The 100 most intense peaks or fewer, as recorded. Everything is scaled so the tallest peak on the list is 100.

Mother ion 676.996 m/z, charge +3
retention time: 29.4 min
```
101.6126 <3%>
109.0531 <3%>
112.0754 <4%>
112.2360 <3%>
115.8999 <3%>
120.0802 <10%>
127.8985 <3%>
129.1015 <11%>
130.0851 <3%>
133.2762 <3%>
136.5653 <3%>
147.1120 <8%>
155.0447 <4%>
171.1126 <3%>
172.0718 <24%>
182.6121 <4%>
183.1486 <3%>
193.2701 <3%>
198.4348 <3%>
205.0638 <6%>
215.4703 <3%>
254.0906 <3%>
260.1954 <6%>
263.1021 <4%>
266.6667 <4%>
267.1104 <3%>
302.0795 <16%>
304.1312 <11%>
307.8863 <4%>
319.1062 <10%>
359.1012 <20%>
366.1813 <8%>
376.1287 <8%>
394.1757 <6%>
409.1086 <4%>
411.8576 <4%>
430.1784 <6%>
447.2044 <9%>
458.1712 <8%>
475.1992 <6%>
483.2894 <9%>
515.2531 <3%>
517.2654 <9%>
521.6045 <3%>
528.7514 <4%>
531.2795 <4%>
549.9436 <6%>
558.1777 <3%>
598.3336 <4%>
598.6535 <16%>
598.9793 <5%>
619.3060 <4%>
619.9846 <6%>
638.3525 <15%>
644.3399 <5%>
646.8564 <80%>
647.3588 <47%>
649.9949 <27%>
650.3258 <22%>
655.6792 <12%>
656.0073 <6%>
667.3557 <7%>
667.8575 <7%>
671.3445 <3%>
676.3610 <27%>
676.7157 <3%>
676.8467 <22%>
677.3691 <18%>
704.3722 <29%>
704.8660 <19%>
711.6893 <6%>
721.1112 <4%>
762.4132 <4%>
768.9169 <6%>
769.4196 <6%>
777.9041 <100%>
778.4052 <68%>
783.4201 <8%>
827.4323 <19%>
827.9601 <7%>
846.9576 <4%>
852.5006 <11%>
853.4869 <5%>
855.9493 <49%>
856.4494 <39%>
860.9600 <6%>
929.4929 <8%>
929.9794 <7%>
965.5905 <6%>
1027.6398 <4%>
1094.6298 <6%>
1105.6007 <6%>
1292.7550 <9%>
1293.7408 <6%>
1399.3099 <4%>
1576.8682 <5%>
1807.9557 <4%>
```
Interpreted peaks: 120.0802 imm F, 129.1015 y1-H2O, 130.0851 y1-NH3, 147.1120 y1, 155.0447 b2-NH3, 172.0718 b2, 205.0638 int(M[Oxidation]G), 260.1954 y2, 263.1021 int(FD), 302.0795 b3-NH3, 304.1312 int(M[Oxidation]GV), 319.1062 b3, 359.1012 b4-NH3, 376.1287 b4, 447.2044 a5, 458.1712 b5-NH3, 475.1992 b5, 483.2894 y8++, 598.3336 y10++, 619.9846 y16+++, 638.3525 y11-NH3++, 646.8564 y11++, 647.3588 y11++ M+1, 704.3722 y12++, 777.9041 y13++, 778.4052 y13++ M+1, 827.4323 y14++, 846.9576 y15-H2O++, 855.9493 y15++, 856.4494 y15++ M+1
Top hit: GNM[Oxidation]GVFDPTEIHNRGQLK, probability 90%
Modified residues: oxidation on M3; Calculated mass: 2027.9847 Da; Share of listed intensity explained: 58%; Bonds covered: 10 of 17; Protein match: Protein cornichon homolog 4 (CNIH4, Q9P003); Residues: 91-108; Neutral mass: 2027.966 Da; Order taken from the database: G1-N2, T9-E10, I11-Q16

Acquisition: Organism of origin: Homo sapiens. Fragmentation type: HCD.